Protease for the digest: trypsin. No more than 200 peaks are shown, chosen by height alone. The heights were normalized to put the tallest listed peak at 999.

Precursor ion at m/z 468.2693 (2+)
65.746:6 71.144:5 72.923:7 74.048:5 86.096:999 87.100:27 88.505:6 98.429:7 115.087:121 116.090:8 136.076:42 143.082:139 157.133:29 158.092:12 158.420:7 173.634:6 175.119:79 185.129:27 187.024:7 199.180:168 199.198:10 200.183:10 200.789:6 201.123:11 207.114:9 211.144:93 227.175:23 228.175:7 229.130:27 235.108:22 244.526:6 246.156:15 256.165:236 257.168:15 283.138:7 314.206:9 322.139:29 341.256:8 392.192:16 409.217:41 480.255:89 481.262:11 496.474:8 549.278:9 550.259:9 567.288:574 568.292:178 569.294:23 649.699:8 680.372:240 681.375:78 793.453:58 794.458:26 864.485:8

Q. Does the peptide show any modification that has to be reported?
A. No modification to report.

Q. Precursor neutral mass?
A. Computed: 934.524 Da. Method: (m/z − 1.00728) × 2.

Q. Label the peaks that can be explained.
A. 175.119 y(1) +R, 246.156 y(2) +A, 409.217 y(3) +Y, 480.255 y(4) +A, 567.288 y(5) +S, 680.372 y(6) +I, 793.453 y(7) +L, 864.485 y(8) +A, 143.082 b(2) +AA, 256.165 b(3) +L, 158.092 y(1)-17, 229.130 y(2)-17, 392.192 y(3)-17, 549.278 y(5)-18, 550.259 y(5)-17, 115.087 a(2), 157.133 int(AL-28), 185.129 int(AL), 199.180 int(LI-28), 201.123 int(IS), 207.114 int(AY-28), 227.175 int(LI), 235.108 int(AY), 314.206 int(LIS), 322.139 int(SAY), 86.096 immonium L/I, 136.076 immonium Y, 87.100 immonium L/I M+1, 116.090 a(2) M+1, 200.183 int(LI-28) M+1, 257.168 b(3) M+1, 481.262 y(4) M+1, 568.292 y(5) M+1, 569.294 y(5) M+2, 681.375 y(6) M+1, 794.458 y(7) M+1

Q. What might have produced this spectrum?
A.
- AALISAYAR | 99%

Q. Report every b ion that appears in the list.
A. b2 and b3.

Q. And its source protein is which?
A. LPP20 lipofamily protein (BIZ48_01670, A0A1Q9JA60, Helicobacter pylori), residues 212 to 220.

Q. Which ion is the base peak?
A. Ion immonium L/I is the peak at m/z 86.096: the immonium ion of leucine or isoleucine.